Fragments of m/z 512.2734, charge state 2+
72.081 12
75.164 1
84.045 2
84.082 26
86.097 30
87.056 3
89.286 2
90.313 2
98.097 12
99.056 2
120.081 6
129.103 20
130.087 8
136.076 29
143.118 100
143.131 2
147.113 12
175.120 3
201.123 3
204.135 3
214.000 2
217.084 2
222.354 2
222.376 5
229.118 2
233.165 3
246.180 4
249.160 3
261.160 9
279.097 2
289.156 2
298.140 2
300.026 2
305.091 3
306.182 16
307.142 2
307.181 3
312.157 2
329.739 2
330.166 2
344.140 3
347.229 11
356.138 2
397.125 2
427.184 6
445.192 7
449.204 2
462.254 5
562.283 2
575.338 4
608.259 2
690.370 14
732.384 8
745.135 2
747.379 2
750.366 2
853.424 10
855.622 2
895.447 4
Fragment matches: 147.113: y(1) +K | 246.180: y(2) +V | 347.229: y(3) +T | 462.254: y(4) +D | 575.338: y(5) +I | 690.370: y(6) +D | 853.424: y(7) +Y | 449.204: b(3) +(+57.02)-LYD | 562.283: b(4) +I | 129.103: y(1)-H2O | 130.087: y(1)-NH3 | 143.118: a(1) | 306.182: a(2) | 201.123: int. TV | 229.118: int. DI | 279.097: int. YD | 312.157: int. IDT-H2O | 330.166: int. IDT | 445.192: int. DIDT | 72.081: imm. V | 84.082: imm. K-NH3 | 86.097: imm. L/I | 136.076: imm. Y
Best candidate: (+57.02)-LYDIDTVK [0.75]; or something else [0.25]

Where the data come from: The specimen is from Sordaria macrospora. Experimental condition: genotype: wild type; medium: SWG medium. Digested with trypsin. Instrument and fragmentation method: Q Exactive HF, HCD.